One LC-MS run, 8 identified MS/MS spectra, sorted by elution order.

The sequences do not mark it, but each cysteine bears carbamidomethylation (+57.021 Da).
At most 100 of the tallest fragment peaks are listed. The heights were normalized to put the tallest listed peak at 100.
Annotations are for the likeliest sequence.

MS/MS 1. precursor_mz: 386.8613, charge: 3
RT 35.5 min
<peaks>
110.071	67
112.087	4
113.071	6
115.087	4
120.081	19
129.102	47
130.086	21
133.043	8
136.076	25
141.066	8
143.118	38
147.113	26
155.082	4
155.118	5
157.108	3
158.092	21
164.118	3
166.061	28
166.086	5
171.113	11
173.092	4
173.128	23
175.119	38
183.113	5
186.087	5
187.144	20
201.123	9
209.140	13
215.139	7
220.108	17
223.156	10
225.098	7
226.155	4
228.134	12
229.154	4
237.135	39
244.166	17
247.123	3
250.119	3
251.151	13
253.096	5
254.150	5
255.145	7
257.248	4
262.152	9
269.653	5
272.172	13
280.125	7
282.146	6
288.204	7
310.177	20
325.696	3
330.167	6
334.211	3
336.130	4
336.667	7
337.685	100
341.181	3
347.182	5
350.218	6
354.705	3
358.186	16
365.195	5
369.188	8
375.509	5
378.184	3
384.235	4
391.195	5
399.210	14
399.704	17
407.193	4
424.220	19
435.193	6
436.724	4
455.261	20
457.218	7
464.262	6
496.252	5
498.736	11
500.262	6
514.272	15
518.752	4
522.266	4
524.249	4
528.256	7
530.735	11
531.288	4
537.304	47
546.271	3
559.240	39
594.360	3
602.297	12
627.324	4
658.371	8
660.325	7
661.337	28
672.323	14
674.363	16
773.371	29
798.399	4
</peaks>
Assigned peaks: 175.12: y(1) | 262.15: y(2) | 399.21: y(3) | 559.24: y(4) | 280.13: y(4)^2 | 672.32: y(5) | 336.67: y(5)^2 | 773.37: y(6) | 436.72: y(7)^2 | 186.09: b(2) | 157.11: y(1)-H2O | 378.18: y(6)-H2O^2 | 158.09: a(2) | 110.07: imm H | 112.09: imm R-NH3 | 133.04: imm C(cam)
Candidate sequences:
  NATVTICHSR, firm, 99%
Modified residues: only the fixed ones; Share of listed intensity explained: 22%; Bond coverage: 8 of 9; Observed mass: 1157.562 Da; Order taken from the database: N1-A2

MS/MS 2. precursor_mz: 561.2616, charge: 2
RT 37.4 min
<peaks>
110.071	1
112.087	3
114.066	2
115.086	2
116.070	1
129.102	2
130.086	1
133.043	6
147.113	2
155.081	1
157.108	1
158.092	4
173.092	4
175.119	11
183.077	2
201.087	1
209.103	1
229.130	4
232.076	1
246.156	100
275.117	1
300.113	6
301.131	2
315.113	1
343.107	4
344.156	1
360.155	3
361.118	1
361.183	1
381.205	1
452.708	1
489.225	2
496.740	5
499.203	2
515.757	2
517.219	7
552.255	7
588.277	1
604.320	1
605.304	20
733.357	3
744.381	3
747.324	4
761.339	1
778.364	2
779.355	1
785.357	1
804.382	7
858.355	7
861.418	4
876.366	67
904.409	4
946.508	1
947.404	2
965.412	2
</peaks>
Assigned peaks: 175.12: y(1) | 246.16: y(2) | 361.18: y(3) | 605.30: y(5) | 381.21: y(6)^2 | 496.74: y(8)^2 | 201.09: b(2) | 361.12: b(3) | 517.22: b(4) | 761.34: b(6) | 876.37: b(7) | 947.40: b(8) | 157.11: y(1)-H2O | 158.09: y(1)-NH3 | 229.13: y(2)-NH3 | 344.16: y(3)-NH3 | 588.28: y(5)-NH3 | 744.38: y(6)-NH3 | 904.41: y(7)-NH3 | 452.71: y(7)-NH3^2 | 183.08: b(2)-H2O | 343.11: b(3)-H2O | 499.20: b(4)-H2O | 858.36: b(7)-H2O | 173.09: a(2) | 489.23: a(4) | 552.26: p-H2O^2 | 232.08: internal-AC | 360.16: internal-PFD | 112.09: imm R-NH3 | 133.04: imm C(cam)
Candidate sequences:
  EACRPFDAR, firm, 99%
Modified residues: only the fixed ones; Share of listed intensity explained: 84%; Bond coverage: 7 of 8; Observed mass: 1120.509 Da; Order taken from the database: P5-F6

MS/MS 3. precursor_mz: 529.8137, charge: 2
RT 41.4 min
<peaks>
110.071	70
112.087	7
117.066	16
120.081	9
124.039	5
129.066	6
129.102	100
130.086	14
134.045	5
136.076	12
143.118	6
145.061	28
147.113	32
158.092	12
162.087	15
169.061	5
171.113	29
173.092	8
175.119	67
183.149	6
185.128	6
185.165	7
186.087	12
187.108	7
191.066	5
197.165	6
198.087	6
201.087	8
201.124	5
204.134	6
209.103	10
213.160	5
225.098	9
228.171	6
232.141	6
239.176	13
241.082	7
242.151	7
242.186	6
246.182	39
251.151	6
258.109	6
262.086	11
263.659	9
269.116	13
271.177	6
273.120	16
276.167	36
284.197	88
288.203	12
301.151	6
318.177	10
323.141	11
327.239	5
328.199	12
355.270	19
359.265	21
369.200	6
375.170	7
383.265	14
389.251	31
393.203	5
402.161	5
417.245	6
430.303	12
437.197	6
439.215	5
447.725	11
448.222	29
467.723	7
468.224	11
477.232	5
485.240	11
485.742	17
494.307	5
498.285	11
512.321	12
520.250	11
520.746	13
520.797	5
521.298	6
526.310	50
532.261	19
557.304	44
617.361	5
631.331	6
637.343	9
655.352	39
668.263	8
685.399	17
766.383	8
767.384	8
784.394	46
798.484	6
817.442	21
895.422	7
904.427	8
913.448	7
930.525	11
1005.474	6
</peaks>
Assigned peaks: 147.11: y(1) | 204.13: y(2) | 318.18: y(3) | 417.25: y(4) | 617.36: y(6) | 817.44: y(8) | 930.53: y(9) | 242.19: b(2) | 129.10: y(1)-H2O | 130.09: y(1)-NH3 | 187.11: y(2)-NH3 | 301.15: y(3)-NH3 | 521.30: p-NH3^2
Candidate sequences:
  KLAESLVNGK, good, 90%
Modified residues: none; Share of listed intensity explained: 16%; Bond coverage: 7 of 9; Observed mass: 1057.613 Da; Order taken from the database: A3-E4, S5-L6
Probable second peptide in the scan: M[+15.9949]NIKPLGDR (2+, m/z 530.28): 175.12: y(1) | 262.09: b(2) | 375.17: b(3) | 557.30: y(5) | 685.40: y(6) | 798.48: y(7)

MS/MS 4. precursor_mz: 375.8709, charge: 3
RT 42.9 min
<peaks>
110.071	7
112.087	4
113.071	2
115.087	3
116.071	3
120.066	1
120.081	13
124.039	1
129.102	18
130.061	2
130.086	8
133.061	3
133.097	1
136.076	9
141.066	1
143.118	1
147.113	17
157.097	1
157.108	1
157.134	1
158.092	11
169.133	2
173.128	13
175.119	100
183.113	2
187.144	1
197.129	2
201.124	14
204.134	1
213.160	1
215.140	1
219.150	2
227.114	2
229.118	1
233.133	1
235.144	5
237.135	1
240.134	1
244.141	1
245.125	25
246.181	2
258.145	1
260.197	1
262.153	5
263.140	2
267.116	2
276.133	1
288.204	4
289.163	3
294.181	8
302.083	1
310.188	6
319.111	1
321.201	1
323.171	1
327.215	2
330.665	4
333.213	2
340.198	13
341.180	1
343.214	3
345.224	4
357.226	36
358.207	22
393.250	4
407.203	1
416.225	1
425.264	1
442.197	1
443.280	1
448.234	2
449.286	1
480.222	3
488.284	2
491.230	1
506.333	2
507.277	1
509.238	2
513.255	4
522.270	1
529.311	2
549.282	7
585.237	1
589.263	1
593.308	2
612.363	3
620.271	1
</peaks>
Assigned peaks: 147.11: y(1) | 294.18: y(2) | 393.25: y(3) | 197.13: y(3)^2 | 506.33: y(4) | 258.15: b(2) | 620.27: b(5) | 129.10: y(1)-H2O | 130.09: y(1)-NH3 | 240.13: b(2)-H2O | 341.18: b(3)-CH4SO | 120.08: imm F
Candidate sequences:
  KEM[+15.9949]SQIVFK, good, 90%
Modified residues: oxidation on M3; Share of listed intensity explained: 17%; Bond coverage: 5 of 8; Observed mass: 1124.591 Da; Order taken from the database: K1-E2, M3-Q5

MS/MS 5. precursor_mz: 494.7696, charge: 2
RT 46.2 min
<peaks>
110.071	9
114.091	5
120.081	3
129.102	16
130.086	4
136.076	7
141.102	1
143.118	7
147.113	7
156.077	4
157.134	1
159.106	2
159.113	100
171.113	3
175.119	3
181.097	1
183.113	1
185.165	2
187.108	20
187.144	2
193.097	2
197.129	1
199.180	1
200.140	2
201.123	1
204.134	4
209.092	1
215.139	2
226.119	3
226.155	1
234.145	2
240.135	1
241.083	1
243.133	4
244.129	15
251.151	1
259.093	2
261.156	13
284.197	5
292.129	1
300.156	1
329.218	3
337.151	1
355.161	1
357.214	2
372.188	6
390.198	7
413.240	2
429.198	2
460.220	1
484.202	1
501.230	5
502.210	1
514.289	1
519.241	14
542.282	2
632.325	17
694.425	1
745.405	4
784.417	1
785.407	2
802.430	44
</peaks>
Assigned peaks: 147.11: y(1) | 261.16: y(2) | 390.20: y(3) | 519.24: y(4) | 632.33: y(5) | 745.41: y(6) | 802.43: y(7) | 187.11: b(2) | 244.13: b(3) | 357.21: b(4) | 129.10: y(1)-H2O | 130.09: y(1)-NH3 | 372.19: y(3)-H2O | 501.23: y(4)-H2O | 502.21: y(4)-NH3 | 784.42: y(7)-H2O | 785.41: y(7)-NH3 | 226.12: b(3)-H2O | 159.11: a(2) | 329.22: a(4) | 143.12: internal-GL-CO | 171.11: internal-GL | 215.14: internal-IE-CO | 241.08: internal-EE-H2O | 243.13: internal-IE | 259.09: internal-EE | 284.20: internal-GLI | 413.24: internal-GLIE
Candidate sequences:
  SVGLIEENK, firm, 99%
Modified residues: none; Share of listed intensity explained: 81%; Bond coverage: 7 of 8; Observed mass: 987.525 Da; Order taken from the database: S1-V2

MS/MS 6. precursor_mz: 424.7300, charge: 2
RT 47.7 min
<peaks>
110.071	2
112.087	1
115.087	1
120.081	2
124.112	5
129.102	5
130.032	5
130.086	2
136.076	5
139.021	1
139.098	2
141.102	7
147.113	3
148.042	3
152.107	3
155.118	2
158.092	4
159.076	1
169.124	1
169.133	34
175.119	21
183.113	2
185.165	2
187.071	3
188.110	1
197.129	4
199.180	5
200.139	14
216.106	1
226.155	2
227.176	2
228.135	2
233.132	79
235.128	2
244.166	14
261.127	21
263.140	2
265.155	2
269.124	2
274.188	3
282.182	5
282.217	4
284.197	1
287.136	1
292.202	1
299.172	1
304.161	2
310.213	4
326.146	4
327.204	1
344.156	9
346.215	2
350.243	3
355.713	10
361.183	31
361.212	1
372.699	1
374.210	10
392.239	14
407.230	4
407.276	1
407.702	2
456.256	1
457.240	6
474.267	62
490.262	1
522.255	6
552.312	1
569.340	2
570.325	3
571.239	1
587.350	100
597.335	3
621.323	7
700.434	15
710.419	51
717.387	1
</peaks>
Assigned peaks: 147.11: y(1) | 244.17: y(2) | 407.23: y(3) | 522.26: y(4) | 621.32: y(5) | 228.14: b(2) | 327.20: b(3) | 129.10: y(1)-H2O | 130.09: y(1)-NH3 | 226.16: y(2)-H2O | 717.39: y(6)-NH3 | 200.14: a(2) | 136.08: imm Y
Candidate sequences:
  NLVDYPK, good, 90%
Modified residues: none; Share of listed intensity explained: 10%; Bond coverage: 5 of 6; Observed mass: 847.445 Da; Order taken from the database: N1-L2
Probable second peptide in the scan: M[+15.9949]IIIGER (2+, m/z 424.24): 175.12: y(1) | 261.13: b(2) | 304.16: y(2) | 361.18: y(3) | 374.21: b(3) | 474.27: y(4) | 587.35: y(5) | 700.43: y(6)

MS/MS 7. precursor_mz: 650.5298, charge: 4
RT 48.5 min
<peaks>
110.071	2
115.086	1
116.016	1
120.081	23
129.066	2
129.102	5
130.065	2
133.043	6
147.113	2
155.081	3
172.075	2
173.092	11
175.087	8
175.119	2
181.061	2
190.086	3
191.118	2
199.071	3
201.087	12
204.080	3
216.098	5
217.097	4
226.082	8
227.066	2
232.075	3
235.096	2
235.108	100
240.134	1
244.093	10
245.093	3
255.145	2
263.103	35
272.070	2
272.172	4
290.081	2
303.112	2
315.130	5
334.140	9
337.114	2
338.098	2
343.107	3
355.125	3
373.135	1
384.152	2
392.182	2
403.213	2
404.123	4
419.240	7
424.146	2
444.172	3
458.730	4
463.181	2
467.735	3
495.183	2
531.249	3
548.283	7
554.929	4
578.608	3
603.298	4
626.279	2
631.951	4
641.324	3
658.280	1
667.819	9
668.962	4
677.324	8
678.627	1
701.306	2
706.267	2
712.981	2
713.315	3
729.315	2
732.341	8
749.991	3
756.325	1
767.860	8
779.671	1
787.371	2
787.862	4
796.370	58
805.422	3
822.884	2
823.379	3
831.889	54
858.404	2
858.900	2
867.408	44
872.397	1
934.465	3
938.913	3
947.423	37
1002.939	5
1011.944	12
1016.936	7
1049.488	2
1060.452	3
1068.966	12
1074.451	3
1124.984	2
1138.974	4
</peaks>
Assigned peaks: 175.12: y(1) | 272.17: y(2) | 419.24: y(3) | 548.28: y(4) | 677.32: y(5) | 805.42: y(6) | 403.21: y(6)^2 | 934.47: y(7) | 467.74: y(7)^2 | 1049.49: y(8) | 603.30: y(9)^2 | 667.82: y(10)^2 | 732.34: y(11)^2 | 767.86: y(12)^2 | 796.37: y(13)^2 | 531.25: y(13)^3 | 831.89: y(14)^2 | 554.93: y(14)^3 | 867.41: y(15)^2 | 578.61: y(15)^3 | 947.42: y(16)^2 | 631.95: y(16)^3 | 1011.94: y(17)^2 | 1068.97: y(18)^2 | 712.98: y(18)^3 | 779.67: y(20)^3 | 263.10: b(2) | 334.14: b(3) | 463.18: b(4) | 706.27: b(6) | 255.15: y(2)-NH3 | 458.73: y(7)-H2O^2 | 787.37: y(13)-H2O^2 | 787.86: y(13)-NH3^2 | 822.88: y(14)-H2O^2 | 823.38: y(14)-NH3^2 | 858.40: y(15)-H2O^2 | 858.90: y(15)-NH3^2 | 938.91: y(16)-NH3^2 | 1002.94: y(17)-H2O^2 | 1060.45: y(18)-NH3^2 | 1124.98: y(19)-NH3^2 | 245.09: b(2)-H2O | 235.11: a(2) | 129.07: internal-AG | 173.09: internal-AE-CO | 201.09: internal-AE | 204.08: internal-CA-CO | 216.10: internal-EN-CO | 226.08: internal-EN-H2O | 232.08: internal-CA | 244.09: internal-EN | 272.07: internal-EC-H2O | 290.08: internal-EC | 303.11: internal-CAA | 315.13: internal-AEN | 355.13: internal-ENE-H2O | 373.14: internal-ENE | 404.12: internal-NEC | 444.17: internal-AENE | 120.08: imm F | 133.04: imm C(cam) | 713.32: y(18)^3 M+1
Candidate sequences:
  DFAENECAAGAEERDEKEEFPR, firm, 99%
Modified residues: only the fixed ones; Share of listed intensity explained: 86%; Bond coverage: 20 of 21; Observed mass: 2598.090 Da; Order taken from the database: D1-F2

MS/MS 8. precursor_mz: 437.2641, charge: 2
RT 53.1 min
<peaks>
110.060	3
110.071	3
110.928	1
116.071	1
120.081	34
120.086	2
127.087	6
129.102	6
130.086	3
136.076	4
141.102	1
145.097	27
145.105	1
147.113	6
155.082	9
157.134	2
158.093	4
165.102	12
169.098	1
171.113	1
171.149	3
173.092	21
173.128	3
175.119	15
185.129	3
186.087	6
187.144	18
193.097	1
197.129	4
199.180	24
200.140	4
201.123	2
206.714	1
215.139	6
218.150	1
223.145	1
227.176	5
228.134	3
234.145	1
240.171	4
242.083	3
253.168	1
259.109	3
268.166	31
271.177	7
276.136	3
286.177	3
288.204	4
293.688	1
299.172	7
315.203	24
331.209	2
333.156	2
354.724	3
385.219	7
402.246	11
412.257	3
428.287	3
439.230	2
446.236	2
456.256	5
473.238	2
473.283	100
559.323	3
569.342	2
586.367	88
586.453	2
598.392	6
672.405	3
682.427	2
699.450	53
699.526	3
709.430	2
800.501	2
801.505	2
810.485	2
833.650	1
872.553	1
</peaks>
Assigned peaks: 147.11: y(1) | 218.15: y(2) | 315.20: y(3) | 428.29: y(4) | 598.39: y(6) | 276.14: b(2) | 333.16: b(3) | 446.24: b(4) | 559.32: b(5) | 129.10: y(1)-H2O | 130.09: y(1)-NH3 | 200.14: y(2)-H2O | 201.12: y(2)-NH3 | 709.43: y(7)-NH3 | 259.11: b(2)-NH3 | 120.08: imm F
Candidate sequences:
  FQGIIPAK, good, 90%
Modified residues: none; Share of listed intensity explained: 16%; Bond coverage: 6 of 7; Observed mass: 872.514 Da; Order taken from the database: F1-Q2
Probable second peptide in the scan: ATLIANIR (2+, m/z 436.27): 173.09: b(2) | 175.12: y(1) | 286.18: b(3) | 288.20: y(2) | 402.25: y(3) | 473.28: y(4) | 586.37: y(5) | 699.45: y(6) | 800.50: y(7)

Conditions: The proteins underwent trypsin digestion. The instrument in this experiment was Orbitrap Exploris 480; ions were fragmented by HCD.